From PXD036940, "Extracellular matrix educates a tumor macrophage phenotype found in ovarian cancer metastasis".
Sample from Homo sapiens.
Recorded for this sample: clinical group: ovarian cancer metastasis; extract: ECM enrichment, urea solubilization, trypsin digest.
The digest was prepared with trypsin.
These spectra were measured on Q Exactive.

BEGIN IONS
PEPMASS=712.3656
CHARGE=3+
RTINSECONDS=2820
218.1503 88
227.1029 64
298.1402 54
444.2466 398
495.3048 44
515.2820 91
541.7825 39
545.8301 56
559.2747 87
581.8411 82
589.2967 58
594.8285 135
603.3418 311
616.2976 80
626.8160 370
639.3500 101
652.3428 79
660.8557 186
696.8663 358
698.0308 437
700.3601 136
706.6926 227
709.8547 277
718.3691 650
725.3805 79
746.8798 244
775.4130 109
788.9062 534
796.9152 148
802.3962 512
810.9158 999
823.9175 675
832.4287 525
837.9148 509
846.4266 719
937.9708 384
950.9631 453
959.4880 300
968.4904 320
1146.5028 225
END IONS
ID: (carb)-RPLRPQVVTDDDGQAPEAK
How sure: moderate, 75%
Fragment annotation:
218.1503,y2
227.1029,PE internal
298.1402,APE internal
444.2466,y4
495.3048,b8^2+
515.2820,y5
545.8301,b9^2+
594.8285,b10-17^2+
603.3418,b10^2+
652.3428,b11-17^2+
660.8557,b11^2+
700.3601,y7
706.6926,precursor-17^3+
709.8547,b12-17^2+
718.3691,b12^2+
746.8798,b13^2+
802.3962,b14-17^2+
810.9158,b14^2+
837.9148,b15-17^2+
846.4266,b15^2+
950.9631,b17-17^2+
968.4904,y18^2+
1146.5028,y11